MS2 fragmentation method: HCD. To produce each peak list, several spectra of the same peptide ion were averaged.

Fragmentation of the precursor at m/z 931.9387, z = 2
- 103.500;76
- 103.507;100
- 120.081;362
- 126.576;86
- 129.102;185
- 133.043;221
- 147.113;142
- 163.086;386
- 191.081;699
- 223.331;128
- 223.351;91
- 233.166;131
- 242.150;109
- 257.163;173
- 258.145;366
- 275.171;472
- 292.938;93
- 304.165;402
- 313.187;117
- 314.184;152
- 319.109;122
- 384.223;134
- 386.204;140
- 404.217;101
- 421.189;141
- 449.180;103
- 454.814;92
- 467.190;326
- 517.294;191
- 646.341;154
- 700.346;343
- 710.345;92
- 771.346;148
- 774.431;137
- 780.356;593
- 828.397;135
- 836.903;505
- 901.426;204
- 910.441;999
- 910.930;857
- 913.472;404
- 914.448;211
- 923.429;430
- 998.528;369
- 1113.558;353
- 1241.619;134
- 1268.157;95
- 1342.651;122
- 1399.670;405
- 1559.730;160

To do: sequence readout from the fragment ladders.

Precursor m/z 931.9387, charge 2+, neutral mass 1861.863 Da.

The y ladder begins at 19.018 (water plus a proton) and is read from the C-terminus:
y1 147.113: +128.095 = K
y2 275.171: +128.058 = Q
y3 404.217: +129.046 = E
y4 517.294: +113.077 = L/I
y5 646.341: +129.047 = E
y6 774.431: +128.090 = K
y8 998.528: +224.097 = a gap, perhaps H + S
y9 1113.558: +115.030 = D
y10 1241.619: +128.061 = Q
y11 1342.651: +101.032 = T
y12 1399.670: +57.019 = G
Last y ion to MH+: 463.20 = unidentified residues

Beginning at a proton (1.007), read the b ions from the N-terminus:
b1 191.081: +190.074 = F with the terminal +43.01
b2 304.165: +113.084 = L/I

Across the two ladders, b 304.165 to the complement of y 1399.670: 160.04 = a gap, perhaps C + G

Sequence with mass gaps: (carb)-FL<160.04>GTQD<224.097>KELEQK. Any L could be I.

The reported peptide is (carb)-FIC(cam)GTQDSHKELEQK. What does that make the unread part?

C(cam) weighs 160.031, for the gap of 160.04.
SH weighs 224.091, for the gap of 224.097.
Peptide mass: 1861.863 Da (calculated).

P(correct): 0.99
Assigned peaks:
m/z 147.113: y1
m/z 275.171: y2
m/z 404.217: y3
m/z 517.294: y4
m/z 646.341: y5
m/z 774.431: y6
m/z 998.528: y8
m/z 1113.558: y9
m/z 1241.619: y10
m/z 1342.651: y11
m/z 1399.670: y12
m/z 700.346: y12^2
m/z 1559.730: y13
m/z 780.356: y13^2
m/z 836.903: y14^2
m/z 191.081: b1
m/z 304.165: b2
m/z 129.102: y1-18
m/z 257.163: y2-18
m/z 258.145: y2-17
m/z 386.204: y3-18
m/z 771.346: y13-18^2
m/z 828.397: y14-17^2
m/z 163.086: a1
m/z 923.429: precursor-17^2
m/z 319.109: int. C(cam)GT
m/z 120.081: imm F
m/z 133.043: imm C(cam)